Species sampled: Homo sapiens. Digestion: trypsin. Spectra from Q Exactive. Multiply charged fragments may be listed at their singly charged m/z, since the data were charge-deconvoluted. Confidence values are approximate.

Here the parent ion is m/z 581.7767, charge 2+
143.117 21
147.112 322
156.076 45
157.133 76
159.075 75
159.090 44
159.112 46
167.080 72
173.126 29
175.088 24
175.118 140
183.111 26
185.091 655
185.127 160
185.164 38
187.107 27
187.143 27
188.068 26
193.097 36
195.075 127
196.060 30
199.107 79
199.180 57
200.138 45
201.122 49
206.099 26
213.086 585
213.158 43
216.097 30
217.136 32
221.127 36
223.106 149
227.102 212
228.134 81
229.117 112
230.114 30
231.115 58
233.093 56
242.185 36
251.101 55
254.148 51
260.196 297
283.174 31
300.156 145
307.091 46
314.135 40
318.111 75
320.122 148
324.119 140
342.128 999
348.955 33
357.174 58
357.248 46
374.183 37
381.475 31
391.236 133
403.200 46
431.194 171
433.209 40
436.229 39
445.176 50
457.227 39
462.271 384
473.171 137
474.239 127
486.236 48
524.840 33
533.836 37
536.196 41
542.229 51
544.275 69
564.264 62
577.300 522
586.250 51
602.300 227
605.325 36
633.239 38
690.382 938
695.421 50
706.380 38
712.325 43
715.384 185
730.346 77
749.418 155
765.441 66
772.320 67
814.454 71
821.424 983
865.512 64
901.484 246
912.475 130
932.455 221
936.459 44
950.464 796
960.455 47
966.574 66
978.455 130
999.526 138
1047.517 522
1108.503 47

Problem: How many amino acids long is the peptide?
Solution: Its length is 10 residues.

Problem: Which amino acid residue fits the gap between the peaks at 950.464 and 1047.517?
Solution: The observed gap, 97.053, agrees with the residue mass of proline (P), 97.053.

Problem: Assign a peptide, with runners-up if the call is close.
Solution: DPEMLDAMLK
Match confidence: 0.99

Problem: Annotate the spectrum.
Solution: 147.112: y1+, 260.196: y2+, 391.236: y3+, 462.271: y4+, 577.300: y5+, 690.382: y6+, 821.424: y7+, 950.464: y8+, 1047.517: y9+, 213.086: b2+, 342.128: b3+, 473.171: b4+, 586.250: b5+, 772.320: b7+, 242.185: y2-H2O+, 932.455: y8-H2O+, 195.075: b2-H2O+, 324.119: b3-H2O+, 185.091: a2+, 314.135: a3+, 445.176: a4+, 199.107: int PE-CO, 201.122: int LD-CO, 227.102: int PE, 229.117: int LD, 300.156: int LDA, 318.111: int DAM, 431.194: int MLDA